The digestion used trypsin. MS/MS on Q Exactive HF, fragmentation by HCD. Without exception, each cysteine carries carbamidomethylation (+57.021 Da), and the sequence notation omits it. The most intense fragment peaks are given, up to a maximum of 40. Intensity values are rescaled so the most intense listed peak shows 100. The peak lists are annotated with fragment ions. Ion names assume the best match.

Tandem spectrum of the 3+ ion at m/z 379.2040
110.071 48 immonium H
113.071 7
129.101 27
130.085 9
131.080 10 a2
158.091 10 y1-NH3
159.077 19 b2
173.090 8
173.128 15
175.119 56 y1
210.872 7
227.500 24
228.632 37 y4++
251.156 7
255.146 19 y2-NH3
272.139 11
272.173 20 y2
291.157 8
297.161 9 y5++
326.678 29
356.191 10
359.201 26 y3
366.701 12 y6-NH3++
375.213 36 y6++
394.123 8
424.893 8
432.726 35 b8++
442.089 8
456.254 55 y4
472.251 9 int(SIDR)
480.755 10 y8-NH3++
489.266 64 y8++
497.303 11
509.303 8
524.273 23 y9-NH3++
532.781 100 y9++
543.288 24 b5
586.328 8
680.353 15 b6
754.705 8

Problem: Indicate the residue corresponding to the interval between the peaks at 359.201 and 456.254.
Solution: The difference is 97.053, which corresponds to proline (P), residue mass 97.053.

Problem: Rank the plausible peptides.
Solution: ASIDRHPSPR (confident, 99%)